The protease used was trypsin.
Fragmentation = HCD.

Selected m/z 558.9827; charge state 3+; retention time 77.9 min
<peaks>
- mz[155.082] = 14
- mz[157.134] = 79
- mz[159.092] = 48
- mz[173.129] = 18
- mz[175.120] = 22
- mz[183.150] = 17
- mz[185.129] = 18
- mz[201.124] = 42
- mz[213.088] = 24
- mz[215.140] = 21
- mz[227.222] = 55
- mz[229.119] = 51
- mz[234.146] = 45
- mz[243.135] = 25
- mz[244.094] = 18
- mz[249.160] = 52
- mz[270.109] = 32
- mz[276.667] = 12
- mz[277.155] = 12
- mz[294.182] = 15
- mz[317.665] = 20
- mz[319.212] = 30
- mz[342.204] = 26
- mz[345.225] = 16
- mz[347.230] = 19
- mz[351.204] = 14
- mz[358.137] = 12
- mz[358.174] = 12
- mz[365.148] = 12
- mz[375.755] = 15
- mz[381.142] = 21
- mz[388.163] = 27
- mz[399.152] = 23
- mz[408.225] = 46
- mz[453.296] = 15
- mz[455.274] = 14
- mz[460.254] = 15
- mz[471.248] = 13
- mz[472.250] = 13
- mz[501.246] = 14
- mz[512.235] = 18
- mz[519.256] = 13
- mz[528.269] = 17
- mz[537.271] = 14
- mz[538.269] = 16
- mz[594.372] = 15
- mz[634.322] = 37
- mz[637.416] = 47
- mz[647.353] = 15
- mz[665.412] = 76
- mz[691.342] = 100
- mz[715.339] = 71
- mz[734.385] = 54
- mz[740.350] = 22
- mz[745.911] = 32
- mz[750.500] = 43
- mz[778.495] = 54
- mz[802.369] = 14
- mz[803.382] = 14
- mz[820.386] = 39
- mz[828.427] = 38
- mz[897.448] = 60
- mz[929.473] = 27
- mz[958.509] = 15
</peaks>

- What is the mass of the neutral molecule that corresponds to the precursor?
  1673.926 Da; that is (m/z − 1.00728) times 3.

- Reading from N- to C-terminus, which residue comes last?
  K = lysine.

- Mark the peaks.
  157.134 = a2 | 159.092 = imm(W) | 185.129 = b2 | 234.146 = y2 | 276.667 = b5(2+) | 347.230 = y3 | 365.148 = internal YSN | 388.163 = internal SNW | 455.274 = b4 | 501.246 = internal SNWL | 637.416 = a6 | 647.353 = y5 | 665.412 = b6 | 734.385 = y6 | 745.911 = y12(2+) | 750.500 = a7 | 778.495 = b7 | 897.448 = y7

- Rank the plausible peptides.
  ALNRPILYSNWLSK
Estimated probability: 0.99

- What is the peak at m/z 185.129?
  The signal at m/z 185.129 is annotated b2: the first 2 residues (AL), charge 1+.

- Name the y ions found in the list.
  y2, y3, y5, y6, y7 and y12.

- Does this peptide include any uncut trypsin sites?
  The peptide contains none.